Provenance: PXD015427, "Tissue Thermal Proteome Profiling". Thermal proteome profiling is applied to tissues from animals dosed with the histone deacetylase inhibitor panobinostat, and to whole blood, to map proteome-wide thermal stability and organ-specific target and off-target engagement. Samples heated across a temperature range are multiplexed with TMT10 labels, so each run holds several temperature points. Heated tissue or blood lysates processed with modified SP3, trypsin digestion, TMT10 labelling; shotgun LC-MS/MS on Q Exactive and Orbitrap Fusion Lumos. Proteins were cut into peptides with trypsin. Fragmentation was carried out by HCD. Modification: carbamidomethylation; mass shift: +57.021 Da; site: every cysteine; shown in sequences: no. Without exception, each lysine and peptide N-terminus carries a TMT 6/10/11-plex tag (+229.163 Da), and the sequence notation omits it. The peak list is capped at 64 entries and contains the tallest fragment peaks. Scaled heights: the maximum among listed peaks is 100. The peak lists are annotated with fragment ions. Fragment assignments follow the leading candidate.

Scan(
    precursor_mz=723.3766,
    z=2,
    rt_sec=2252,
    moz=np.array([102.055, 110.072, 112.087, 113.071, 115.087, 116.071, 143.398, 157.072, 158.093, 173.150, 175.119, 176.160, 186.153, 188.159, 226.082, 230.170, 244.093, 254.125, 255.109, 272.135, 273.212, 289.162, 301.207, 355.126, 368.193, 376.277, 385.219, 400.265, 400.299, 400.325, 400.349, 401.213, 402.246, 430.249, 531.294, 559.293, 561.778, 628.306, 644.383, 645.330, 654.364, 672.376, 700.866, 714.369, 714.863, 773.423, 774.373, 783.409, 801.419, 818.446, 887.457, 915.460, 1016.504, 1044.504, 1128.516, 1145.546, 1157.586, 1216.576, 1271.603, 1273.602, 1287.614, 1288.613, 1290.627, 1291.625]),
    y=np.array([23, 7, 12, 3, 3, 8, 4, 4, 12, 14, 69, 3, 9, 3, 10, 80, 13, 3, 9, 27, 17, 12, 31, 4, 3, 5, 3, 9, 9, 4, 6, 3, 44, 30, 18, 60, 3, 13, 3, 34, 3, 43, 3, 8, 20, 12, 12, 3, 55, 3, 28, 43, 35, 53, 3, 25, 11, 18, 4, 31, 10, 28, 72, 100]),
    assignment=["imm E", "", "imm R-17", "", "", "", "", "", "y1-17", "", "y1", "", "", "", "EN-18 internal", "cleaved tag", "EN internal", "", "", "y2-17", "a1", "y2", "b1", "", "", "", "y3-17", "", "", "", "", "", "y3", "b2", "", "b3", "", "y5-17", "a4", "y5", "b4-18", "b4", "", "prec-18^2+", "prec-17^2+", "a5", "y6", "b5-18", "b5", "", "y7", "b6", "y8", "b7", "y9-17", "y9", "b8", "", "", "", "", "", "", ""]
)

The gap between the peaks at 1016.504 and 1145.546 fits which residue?
The two peaks differ by 129.042; this matches glutamate (E), residue mass 129.043.

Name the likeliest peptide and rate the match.
AEELENELNR
ID confidence: 0.99
Alternative assignments: none

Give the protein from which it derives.
Coiled coil domain containing 88A (Ccdc88a, A0ABK0LW68), residues 627 to 636.

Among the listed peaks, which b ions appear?
b1, b2, b3, b4, b5, b6, b7 and b8.

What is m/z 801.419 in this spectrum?
The annotation at m/z 801.419 is b5, which stands for the first 5 residues (AEELE), charge 1+.

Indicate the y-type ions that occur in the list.
y1, y2, y3, y5, y6, y7, y8 and y9.